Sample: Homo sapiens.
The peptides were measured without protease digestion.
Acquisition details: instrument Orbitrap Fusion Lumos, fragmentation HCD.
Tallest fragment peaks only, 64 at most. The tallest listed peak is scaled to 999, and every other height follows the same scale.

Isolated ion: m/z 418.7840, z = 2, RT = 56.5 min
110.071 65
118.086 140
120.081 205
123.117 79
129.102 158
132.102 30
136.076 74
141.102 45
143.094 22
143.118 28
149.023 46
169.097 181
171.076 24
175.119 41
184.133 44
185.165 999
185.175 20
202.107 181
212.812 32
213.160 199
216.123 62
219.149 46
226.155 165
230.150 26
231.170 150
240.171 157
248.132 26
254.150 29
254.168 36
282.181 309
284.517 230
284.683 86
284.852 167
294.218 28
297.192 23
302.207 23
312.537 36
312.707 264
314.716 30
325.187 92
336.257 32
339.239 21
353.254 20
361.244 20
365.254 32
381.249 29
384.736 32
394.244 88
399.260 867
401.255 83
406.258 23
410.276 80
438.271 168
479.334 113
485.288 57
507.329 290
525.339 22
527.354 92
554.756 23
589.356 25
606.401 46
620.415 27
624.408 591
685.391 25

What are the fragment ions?
y1: 118.086
y2: 231.170
y3: 302.207
y4: 399.260
y5: 527.354
y6: 624.408
y6^2+: 312.707
b2: 213.160
b6: 606.401
y4-18: 381.249
a2: 185.165
int. PA-28: 141.102
int. PA: 169.097
int. PK: 226.155
int. PAL: 282.181
int. KPA: 297.192
int. LPK: 339.239
int. PKPA: 394.244
int. KPAL: 410.276
int. PKPAL: 507.329

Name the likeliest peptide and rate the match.
VLPKPALV [99%]

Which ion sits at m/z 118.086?
m/z 118.086 is y1: the last residue (V), charge 1+.

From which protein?
Carbamoyl-phosphate synthase [ammonia], mitochondrial (CPS1, P31327), residues 409 to 416.